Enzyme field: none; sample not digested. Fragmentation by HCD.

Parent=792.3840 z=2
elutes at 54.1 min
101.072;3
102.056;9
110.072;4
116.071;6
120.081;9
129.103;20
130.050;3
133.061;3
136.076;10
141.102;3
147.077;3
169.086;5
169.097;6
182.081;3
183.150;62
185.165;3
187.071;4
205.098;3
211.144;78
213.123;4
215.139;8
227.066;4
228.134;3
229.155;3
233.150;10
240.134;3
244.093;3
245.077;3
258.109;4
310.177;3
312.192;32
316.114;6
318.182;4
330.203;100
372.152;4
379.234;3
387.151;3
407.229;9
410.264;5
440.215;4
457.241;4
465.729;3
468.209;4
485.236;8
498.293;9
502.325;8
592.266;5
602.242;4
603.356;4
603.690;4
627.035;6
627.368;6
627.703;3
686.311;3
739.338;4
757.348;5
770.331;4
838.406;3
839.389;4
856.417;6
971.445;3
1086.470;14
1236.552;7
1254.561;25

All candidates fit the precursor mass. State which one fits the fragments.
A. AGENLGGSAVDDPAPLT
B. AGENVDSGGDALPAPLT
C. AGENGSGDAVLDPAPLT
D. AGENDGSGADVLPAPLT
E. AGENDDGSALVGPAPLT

A - AGENLGGSAVDDPAPLT.

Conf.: firm
Peak labels:
330.203	y3
211.144	int PL
183.150	int PL-CO
312.192	y3-H2O
1254.561	b14
1086.470	b12
233.150	y2
498.293	y5
102.056	y1-H2O
215.139	y2-H2O
485.236	b5
1236.552	b14-H2O
169.097	int PA
856.417	b10
757.348	b9
839.389	b10-NH3
187.071	int GE
372.152	b4
457.241	a5
258.109	b3
468.209	b5-NH3
739.338	b9-H2O
101.072	a2
244.093	int EN
971.445	b11
141.102	int PA-CO
228.134	int NL
686.311	b8
838.406	b10-H2O
379.234	int PAPL